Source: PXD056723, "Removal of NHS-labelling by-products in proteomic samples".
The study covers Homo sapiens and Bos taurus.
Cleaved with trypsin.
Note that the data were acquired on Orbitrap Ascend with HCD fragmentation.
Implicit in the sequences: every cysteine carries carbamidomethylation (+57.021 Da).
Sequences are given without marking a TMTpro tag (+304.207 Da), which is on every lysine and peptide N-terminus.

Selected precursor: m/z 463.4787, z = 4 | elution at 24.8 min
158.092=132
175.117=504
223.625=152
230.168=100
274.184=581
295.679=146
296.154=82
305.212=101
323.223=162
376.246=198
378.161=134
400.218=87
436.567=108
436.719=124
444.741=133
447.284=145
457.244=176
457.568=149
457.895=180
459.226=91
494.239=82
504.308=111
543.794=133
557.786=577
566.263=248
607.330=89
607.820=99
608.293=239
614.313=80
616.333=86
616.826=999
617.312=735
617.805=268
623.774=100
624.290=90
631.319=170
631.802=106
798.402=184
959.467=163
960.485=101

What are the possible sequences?
AAGTDGSDFQHRER
Match probability: 0.99

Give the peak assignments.
mz,ion
175.117,y1
566.263,y9 2+
376.246,b1
447.284,b2
158.092,y1-NH3
436.719,y6 2+
504.308,b3
305.212,whole tag
623.774,y10 2+
459.226,precursor-NH3 4+
494.239,y7 2+

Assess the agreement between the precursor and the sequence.
Using the theoretical m/z of 463.4821, one obtains an error of -7.3 ppm.